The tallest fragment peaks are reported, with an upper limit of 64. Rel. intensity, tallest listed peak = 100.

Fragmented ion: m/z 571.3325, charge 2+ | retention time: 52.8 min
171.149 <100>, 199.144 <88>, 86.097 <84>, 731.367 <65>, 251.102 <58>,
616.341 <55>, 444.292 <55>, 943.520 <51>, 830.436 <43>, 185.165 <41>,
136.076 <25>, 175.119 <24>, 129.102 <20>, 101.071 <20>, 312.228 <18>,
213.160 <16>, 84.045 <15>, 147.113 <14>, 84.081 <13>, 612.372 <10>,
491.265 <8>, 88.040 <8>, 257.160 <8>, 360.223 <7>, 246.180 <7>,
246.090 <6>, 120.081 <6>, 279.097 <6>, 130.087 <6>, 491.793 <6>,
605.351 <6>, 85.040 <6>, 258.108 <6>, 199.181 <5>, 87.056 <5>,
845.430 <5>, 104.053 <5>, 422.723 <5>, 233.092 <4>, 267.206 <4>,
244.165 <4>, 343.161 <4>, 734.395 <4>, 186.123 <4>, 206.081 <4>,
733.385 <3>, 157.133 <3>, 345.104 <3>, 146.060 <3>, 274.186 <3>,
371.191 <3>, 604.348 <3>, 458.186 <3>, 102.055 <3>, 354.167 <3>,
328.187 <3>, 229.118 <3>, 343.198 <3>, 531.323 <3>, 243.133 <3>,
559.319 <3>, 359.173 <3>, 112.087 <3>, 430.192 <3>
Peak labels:
a2 171.149
b2 199.144
Imm-L/I 86.097
y7 731.367
y6 616.341
y4 444.292
y9 943.520
y8 830.436
int VL-CO 185.165
y1 175.119
b3 312.228
int VL 213.160
Imm-D 88.040
y2-NH3 257.160
int GDGI 343.161
int DGDG 345.104
y2 274.186
int LVD 328.187
y5 559.319
Imm-R-NH3 112.087
Proposed sequence: VVLVDGDGIVR
Match confidence: 99%
Chemical formula: C50H88N14O16 | Theoretical neutral mass: 1140.6503 Da | Error: +0.2 ppm | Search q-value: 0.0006 | Source protein: Photosystem II CP47 reaction center protein (psbB, P56777) | Protein positions: 368-378 | Neutral mass: 1140.650 Da | Termini: one end was not made by the enzyme | Stretches of unproven order: G8-I9

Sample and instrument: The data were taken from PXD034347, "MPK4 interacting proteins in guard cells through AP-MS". Source organism: Arabidopsis thaliana. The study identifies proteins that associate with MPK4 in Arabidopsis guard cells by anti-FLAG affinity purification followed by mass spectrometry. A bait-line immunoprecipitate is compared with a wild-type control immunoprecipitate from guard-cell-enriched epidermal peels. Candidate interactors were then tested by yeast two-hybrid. Recorded for this sample: treatment: bait: anti-FLAG immunoprecipitation; extract: anti-FLAG immunoprecipitate. enzyme=trypsin. Instrument = Q Exactive; fragmentation = HCD.